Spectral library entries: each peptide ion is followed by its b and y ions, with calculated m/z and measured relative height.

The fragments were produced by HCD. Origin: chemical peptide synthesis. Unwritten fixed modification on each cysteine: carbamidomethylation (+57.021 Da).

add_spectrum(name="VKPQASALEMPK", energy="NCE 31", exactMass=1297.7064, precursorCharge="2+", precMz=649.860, mzs=[147.113,228.171,244.166,325.223,375.206,487.752,504.249,524.319,536.279,600.326,617.333,682.388,688.370,775.402,795.472,846.439,924.515,974.498,1055.555,1071.550], intensities=[2,9,22,1,6,1,3,1,100,13,3,1,2,8,1,23,2,8,2,49], ann=["y1","b2","y2","b3","y3","y9^2+","y4","b5","y10^2+","y11^2+","y5","b7","y6","y7","b8","y8","b9","y9","b10","y10"])

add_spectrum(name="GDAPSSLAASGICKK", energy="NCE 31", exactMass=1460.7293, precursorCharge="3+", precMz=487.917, mzs=[147.113,173.056,244.093,275.208,303.176,346.692,382.210,417.729,435.238,474.271,517.787,548.323,561.303,605.344,609.829,645.348,658.319,692.376,763.413,834.450,947.534,1034.566,1121.598], intensities=[16,32,14,5,4,11,4,8,16,9,20,4,50,19,100,20,2,32,35,35,6,11,11], ann=["y1","b2","b3","y2","y5^2+","y6^2+","y7^2+","y8^2+","y3","y9^2+","y10^2+","y4","y11^2+","y5","y12^2+","y13^2+","b14^2+","y6","y7","y8","y9","y10","y11"])

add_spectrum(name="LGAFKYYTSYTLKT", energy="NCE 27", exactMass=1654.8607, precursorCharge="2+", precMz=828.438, mzs=[120.066,171.113,242.150,248.160,389.218,462.292,516.263,517.313,597.795,625.356,634.332,648.319,680.377,704.861,707.866,712.388,743.385,768.909,771.896,813.435,843.440,944.488,976.499,1031.520,1139.562,1194.583,1267.657,1295.631,1408.715,1414.725], intensities=[2,21,63,100,27,21,2,22,5,13,19,19,43,4,19,15,9,12,25,24,28,17,39,23,69,24,28,37,44,5], ann=["y1","b2","b3","y2","b4","y4","b9^2+","b5","b10^2+","y5","y10^2+","b11^2+","b6","b12^2+","y11^2+","y6","y12^2+","b13^2+","y13^2+","y7","b7","b8","y8","b9","y9","b10","y10","b11","b12","y11"])

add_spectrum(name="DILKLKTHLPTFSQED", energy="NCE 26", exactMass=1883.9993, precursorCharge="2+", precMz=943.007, mzs=[134.045,229.118,263.087,342.202,391.146,470.297,478.178,531.837,583.381,625.246,630.887,704.422,711.476,726.294,747.938,772.409,811.967,823.347,828.951,876.488,885.493,936.431,949.583,1062.667,1073.490,1159.720,1174.537,1260.767,1302.632,1407.836,1415.717], intensities=[2,16,4,11,7,8,11,1,22,8,3,23,10,2,12,15,42,100,19,79,35,19,19,84,7,2,12,4,9,4,6], ann=["y1","b2","y2","b3","y3","b4","y4","b9^2+","b5","y5","b11^2+","b12^2+","b6","y6","b13^2+","y13^2+","b14^2+","y7","y14^2+","b15^2+","y15^2+","y8","b8","b9","y9","b10","y10","b11","y11","b12","y12"])

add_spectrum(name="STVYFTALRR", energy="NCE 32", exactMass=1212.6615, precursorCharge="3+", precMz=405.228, mzs=[175.119,189.087,308.698,382.232,444.304,463.764,513.298,515.341,520.282,563.822,616.389,763.457], intensities=[45,19,11,33,3,100,61,3,3,11,11,8], ann=["y1","b2","y5^2+","y6^2+","y3","y7^2+","y8^2+","y4","b9^2+","y9^2+","y5","y6"])

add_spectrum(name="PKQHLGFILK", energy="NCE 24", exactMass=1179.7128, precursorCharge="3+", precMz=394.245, mzs=[147.113,187.144,226.155,246.140,260.197,260.678,289.189,302.682,331.193,345.731,354.214,373.281,404.727,414.261,461.269,478.290,491.272,517.811,520.349,542.337,577.371,604.357,661.378,690.455,808.446,827.514,921.531,955.572], intensities=[66,2,19,32,33,1,20,58,7,13,4,8,55,7,100,10,38,36,13,82,100,5,2,28,23,10,29,5], ann=["y1","y3^2+","b2","b4^2+","y2","y4^2+","y5^2+","b5^2+","b6^2+","y6^2+","b3","y3","b7^2+","y7^2+","b8^2+","y8^2+","b4","b9^2+","y4","y9^2+","y5","b5","b6","y6","b7","y7","b8","y8"])

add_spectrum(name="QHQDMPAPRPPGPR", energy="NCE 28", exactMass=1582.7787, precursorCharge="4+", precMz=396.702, mzs=[175.119,255.109,266.125,315.519,340.204,388.730,424.248,472.775,509.210,523.299,538.295,640.251], intensities=[6,6,2,11,1,47,16,100,15,8,4,7], ann=["y1","b4^2+","b2","y9^3+","y6^2+","y7^2+","y8^2+","y9^2+","b4","y5","y10^2+","b5"])

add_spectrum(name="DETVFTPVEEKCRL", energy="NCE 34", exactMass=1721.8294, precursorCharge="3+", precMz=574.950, mzs=[132.102,245.077,288.203,288.668,346.124,353.189,417.711,448.234,467.245,515.771,566.295,576.329,639.829,689.363,705.371,739.887,834.414,933.482,1030.535,1131.583,1278.651], intensities=[10,45,2,1,16,1,4,7,8,100,28,10,17,4,13,4,27,11,45,6,5], ann=["y1","b2","y2","y4^2+","b3","y5^2+","y6^2+","y3","y7^2+","y8^2+","y9^2+","y4","y10^2+","y11^2+","y5","y12^2+","y6","y7","y8","y9","y10"])

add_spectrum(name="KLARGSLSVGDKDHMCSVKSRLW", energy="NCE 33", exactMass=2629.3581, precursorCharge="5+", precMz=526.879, mzs=[205.097,242.186,307.193,318.181,345.208,363.735,394.742,407.251,435.218,438.259,443.249,456.785,473.560,488.935,516.259,518.274,532.616,542.809,554.601,561.314,573.608,583.794,585.959,606.631,614.970,635.642,652.324,673.336,689.409,709.837,773.885,788.478,813.494,831.398,859.909,875.510,909.443,952.959,1035.533,1035.540,1166.581], intensities=[100,6,3,8,27,9,6,19,50,10,4,9,21,6,70,27,7,18,10,99,47,35,6,21,4,18,50,11,80,40,11,10,4,6,35,14,6,3,9,9,3], ann=["y1","b2","b6^2+","y2","y5^2+","b7^2+","y6^2+","b8^2+","y10^3+","y7^2+","b13^3+","b9^2+","y11^3+","b14^3+","y12^3+","y8^2+","b15^3+","b11^2+","y13^3+","y4","y14^3+","y9^2+","b16^3+","y15^3+","b17^3+","y16^3+","y10^2+","y17^3+","y5","y11^2+","y12^2+","y6","b8","y13^2+","y14^2+","y7","y15^2+","y16^2+","b19^2+","y8","y9"])

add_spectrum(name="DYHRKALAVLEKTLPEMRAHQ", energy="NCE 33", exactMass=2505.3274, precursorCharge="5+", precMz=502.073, mzs=[147.076,279.098,284.135,321.661,350.680,355.172,386.198,404.217,416.156,434.708,442.741,478.259,484.926,491.250,509.288,511.274,527.793,541.774,546.982,572.258,579.322,584.335,605.822,622.348,642.314,648.857,670.343,712.904,726.885,763.428,771.357,868.409,955.511,981.493,1054.579,1082.541], intensities=[74,3,7,37,6,3,13,7,7,100,14,34,5,21,8,4,67,19,9,3,8,50,16,7,10,21,10,9,4,7,8,48,4,3,4,4], ann=["y1","b2","y2","y5^2+","b5^2+","y3","b6^2+","y10^3+","b3","y7^2+","b7^2+","b8^2+","y12^3+","y8^2+","b13^3+","y4","b9^2+","y9^2+","b14^3+","b4","y15^3+","b10^2+","y10^2+","b16^3+","y5","b11^2+","y11^2+","b12^2+","y12^2+","b13^2+","y6","y7","b8","y8","b9","y9"])

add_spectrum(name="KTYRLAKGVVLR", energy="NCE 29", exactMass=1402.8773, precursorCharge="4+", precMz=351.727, mzs=[144.605,175.119,194.139,243.674,272.184,288.203,306.855,331.703,336.232,337.898,339.878,367.221,371.750,387.271,392.252,393.213,425.935,428.292,431.269,459.780,486.340,506.343,509.314,543.361,549.314,587.875,671.456,733.436,742.493,861.531,918.552], intensities=[1,31,6,2,1,80,1,1,4,1,1,7,1,100,10,1,81,1,51,6,11,3,3,41,1,5,3,10,1,1,1], ann=["y2^2+","y1","y3^2+","y4^2+","y5^2+","y2","b8^3+","b5^2+","y6^2+","y9^3+","b9^3+","b6^2+","y7^2+","y3","y10^3+","b3","y11^3+","y8^2+","b7^2+","b8^2+","y4","y9^2+","b9^2+","y5","b4","y10^2+","y6","b6","y7","b7","b8"])